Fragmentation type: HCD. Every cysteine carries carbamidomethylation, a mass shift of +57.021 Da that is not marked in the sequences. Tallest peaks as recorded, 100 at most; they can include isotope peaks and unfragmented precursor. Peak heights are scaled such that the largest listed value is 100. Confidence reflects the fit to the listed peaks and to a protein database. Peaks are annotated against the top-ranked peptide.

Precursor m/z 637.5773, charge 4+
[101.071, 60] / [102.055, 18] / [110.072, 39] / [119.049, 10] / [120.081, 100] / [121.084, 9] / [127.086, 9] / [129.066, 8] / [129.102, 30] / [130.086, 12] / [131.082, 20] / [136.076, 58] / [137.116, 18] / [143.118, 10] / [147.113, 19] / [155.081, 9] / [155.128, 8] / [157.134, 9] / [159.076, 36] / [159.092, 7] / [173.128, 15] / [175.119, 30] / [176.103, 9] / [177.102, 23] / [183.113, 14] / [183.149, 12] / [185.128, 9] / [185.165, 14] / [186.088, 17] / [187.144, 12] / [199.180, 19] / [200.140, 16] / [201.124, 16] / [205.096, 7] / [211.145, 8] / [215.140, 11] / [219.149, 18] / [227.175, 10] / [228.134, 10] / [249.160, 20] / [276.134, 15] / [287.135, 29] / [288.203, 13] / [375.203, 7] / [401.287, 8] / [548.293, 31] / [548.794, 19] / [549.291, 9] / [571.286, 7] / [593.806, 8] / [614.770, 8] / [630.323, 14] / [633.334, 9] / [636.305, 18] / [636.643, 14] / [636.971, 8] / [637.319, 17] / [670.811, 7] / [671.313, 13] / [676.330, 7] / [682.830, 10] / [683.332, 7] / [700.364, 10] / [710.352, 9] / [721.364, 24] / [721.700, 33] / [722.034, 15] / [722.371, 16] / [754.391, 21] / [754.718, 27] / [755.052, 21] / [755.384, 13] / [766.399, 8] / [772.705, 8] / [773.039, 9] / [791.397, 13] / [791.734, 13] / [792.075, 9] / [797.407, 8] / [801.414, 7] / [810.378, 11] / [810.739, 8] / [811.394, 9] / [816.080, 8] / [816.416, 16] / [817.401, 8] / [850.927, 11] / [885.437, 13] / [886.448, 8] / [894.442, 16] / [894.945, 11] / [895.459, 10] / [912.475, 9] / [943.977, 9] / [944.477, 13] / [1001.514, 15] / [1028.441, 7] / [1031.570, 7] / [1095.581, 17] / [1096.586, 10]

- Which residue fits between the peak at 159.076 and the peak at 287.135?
  A difference of 128.059 is observed; it matches glutamine (Q), residue mass 128.059.

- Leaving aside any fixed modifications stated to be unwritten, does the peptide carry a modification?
  Yes; oxidation on M18.

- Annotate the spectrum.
  147.11 = y1, 187.14 = y3^2, 885.44 = y7, 1095.58 = y9, 548.29 = y9^2, 850.93 = y14^2, 894.44 = y15^2, 943.98 = y16^2, 721.36 = y18^3, 754.39 = y19^3, 816.08 = y21^3, 159.08 = b2, 287.14 = b3, 129.10 = y1-H2O, 130.09 = y1-NH3, 131.08 = a2, 375.20 = int QVF, 101.07 = imm(Q), 110.07 = imm(H), 120.08 = imm(F), 136.08 = imm(Y), 121.08 = imm(F) M+1, 548.79 = y9^2 M+1, 549.29 = y9^2 M+2, 721.70 = y18^3 M+1, 722.03 = y18^3 M+2, 722.37 = y18^3 M+3, 816.42 = y21^3 M+1, 886.45 = y7 M+1, 894.95 = y15^2 M+1, 944.48 = y16^2 M+1, 1096.59 = y9 M+1

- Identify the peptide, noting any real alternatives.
  TGQVFQVSHSFPHPLYDM(+15.99)SLLK
Estimated probability: 99%

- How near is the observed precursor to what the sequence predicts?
  Calc. m/z 637.5730, error +6.8 ppm.